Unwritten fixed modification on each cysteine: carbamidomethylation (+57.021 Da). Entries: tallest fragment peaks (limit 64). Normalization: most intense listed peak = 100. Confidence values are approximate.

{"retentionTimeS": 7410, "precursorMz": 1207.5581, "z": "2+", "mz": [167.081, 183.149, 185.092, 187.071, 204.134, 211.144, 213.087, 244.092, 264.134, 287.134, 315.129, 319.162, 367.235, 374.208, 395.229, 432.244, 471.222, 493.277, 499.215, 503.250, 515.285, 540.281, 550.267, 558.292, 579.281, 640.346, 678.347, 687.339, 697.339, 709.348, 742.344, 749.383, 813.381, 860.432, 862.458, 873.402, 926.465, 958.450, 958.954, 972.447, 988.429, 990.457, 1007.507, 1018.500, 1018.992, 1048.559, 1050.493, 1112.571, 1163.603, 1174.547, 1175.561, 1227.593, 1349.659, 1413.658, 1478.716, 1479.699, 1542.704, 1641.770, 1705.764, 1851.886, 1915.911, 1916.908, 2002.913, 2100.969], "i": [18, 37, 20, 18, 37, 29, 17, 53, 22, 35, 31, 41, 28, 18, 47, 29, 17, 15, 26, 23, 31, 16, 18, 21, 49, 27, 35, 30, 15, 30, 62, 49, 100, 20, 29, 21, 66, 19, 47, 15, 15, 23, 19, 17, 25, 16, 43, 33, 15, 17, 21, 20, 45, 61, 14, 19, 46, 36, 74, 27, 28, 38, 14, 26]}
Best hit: GEGAPSPIYEGEDSVIAYM[+15.9949]LDGK, 0.99
Mods: oxidation on M19; Chemical formula: C105H160N24O39S; Mass error: +0.9 ppm; Cleavages seen: 16 of 22; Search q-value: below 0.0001; Neutral mass: 2413.102 Da; Residues the ladder does not order: G1-E2, P5-S6, P7-I8, G11-E12, S14-V15, G22-K23
Peak assignments: 813.381 is y7, 1705.764 is y15, 926.465 is y8, 742.344 is y6, 1413.658 is y13, 244.092 is b3, 579.281 is y5, 749.383 is y7-CH4SO, 395.229 is internal PSPI, 1542.704 is y14, 1349.659 is y13-CH4SO, 1050.493 is y19 2+, 319.162 is y3, 1916.908 is y17 M+1, 204.134 is y2, 183.149 is internal PI-CO, 1641.770 is y15-CH4SO, 287.134 is a4, 678.347 is y6-CH4SO, 1112.571 is y10, 515.285 is y5-CH4SO, 315.129 is b4, 687.339 is internal PSPIYE, 709.348 is b8, 211.144 is internal PI, 432.244 is y4, 1915.911 is y17, 499.215 is b6, 503.250 is internal PIYE, 558.292 is internal PSPIY, 1175.561 is prec-CH4SO 2+, 1227.593 is y11, 185.092 is internal PS, 958.450 is y17 2+, 187.071 is b2, 374.208 is internal PIY, 167.081 is internal PS-H2O, 471.222 is a6, 1018.500 is y19-CH4SO 2+

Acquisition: Experimental condition: organism: Bdellovibrio bacteriovorus; material: cells; extract: whole cell extract; method: Q Exactive, HCD, 120 min gradient. The peptides come from proteins digested with trypsin. Fragmentation by HCD.